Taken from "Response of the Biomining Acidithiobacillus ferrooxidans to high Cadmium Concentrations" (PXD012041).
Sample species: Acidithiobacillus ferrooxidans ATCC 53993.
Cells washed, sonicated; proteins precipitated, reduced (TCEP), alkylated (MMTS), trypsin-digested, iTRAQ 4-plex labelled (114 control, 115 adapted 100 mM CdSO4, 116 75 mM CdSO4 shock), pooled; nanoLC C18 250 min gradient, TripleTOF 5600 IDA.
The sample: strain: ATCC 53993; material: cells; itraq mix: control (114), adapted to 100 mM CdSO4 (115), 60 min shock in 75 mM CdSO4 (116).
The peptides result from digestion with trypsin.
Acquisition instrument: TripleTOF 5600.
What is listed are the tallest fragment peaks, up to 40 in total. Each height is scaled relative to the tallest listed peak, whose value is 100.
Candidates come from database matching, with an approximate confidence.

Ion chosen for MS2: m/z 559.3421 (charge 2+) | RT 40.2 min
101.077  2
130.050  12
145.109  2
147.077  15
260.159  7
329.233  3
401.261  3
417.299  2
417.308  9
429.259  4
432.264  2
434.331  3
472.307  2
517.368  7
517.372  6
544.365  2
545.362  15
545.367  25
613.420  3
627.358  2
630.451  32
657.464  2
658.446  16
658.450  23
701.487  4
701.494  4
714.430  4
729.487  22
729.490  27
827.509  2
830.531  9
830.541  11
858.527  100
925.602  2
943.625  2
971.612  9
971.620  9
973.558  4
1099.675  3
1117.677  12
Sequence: [iTRAQ4plex]-K[iTRAQ4plex]QIAEIQ (confidence 0.99)
PTMs: an iTRAQ 4-plex tag on the N-terminus and an iTRAQ 4-plex tag on K1; Chemical formula: C44[13C]6H88N12[15N]2O14; Backbone bonds with an ion: 6 of 6; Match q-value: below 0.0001; Protein's organism: Acidithiobacillus ferrooxidans; Observed mass: 1116.670 Da; Order not fixed by the main ion series: none
Fragment ions: b5 858.53, a3 630.45, b2 545.37, b3 658.45, b4 729.49, y1 147.08, precursor 1117.68, y1-NH3 130.05, a5 830.53, b6 971.61, b1 417.31, y2 260.16, a2 517.37, a4 701.49, intact tag 145.11, a6 943.63